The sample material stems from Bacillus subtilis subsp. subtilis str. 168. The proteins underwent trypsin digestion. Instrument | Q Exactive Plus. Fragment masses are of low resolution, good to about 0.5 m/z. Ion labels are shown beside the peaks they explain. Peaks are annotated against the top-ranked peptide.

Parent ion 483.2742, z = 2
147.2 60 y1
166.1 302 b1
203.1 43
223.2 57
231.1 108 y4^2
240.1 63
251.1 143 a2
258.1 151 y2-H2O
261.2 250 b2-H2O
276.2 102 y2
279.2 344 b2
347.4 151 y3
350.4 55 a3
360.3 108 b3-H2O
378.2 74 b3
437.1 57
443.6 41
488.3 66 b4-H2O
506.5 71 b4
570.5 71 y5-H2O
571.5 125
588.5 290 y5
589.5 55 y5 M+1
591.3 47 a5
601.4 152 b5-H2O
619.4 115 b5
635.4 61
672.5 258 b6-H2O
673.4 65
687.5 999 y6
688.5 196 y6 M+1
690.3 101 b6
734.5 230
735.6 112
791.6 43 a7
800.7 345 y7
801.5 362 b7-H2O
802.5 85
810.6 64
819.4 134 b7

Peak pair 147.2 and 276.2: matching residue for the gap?
The gap amounts to 129.0; the matching residue is glutamate (E) at residue mass 129.0.

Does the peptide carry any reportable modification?
Yes, record formylation on the N-terminus.

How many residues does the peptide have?
Length: 8 residues.

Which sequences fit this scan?
[+27.9949]-HLVQLAEK (confidence 0.90)

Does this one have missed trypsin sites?
None present.

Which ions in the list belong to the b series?
b1, b2, b3, b4, b5, b6 and b7.

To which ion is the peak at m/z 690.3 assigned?
The peak at m/z 690.3 belongs to b6, i.e. the first 6 residues (HLVQLA), charge 1+.

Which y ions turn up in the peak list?
y1, y2, y3, y4, y5, y6 and y7.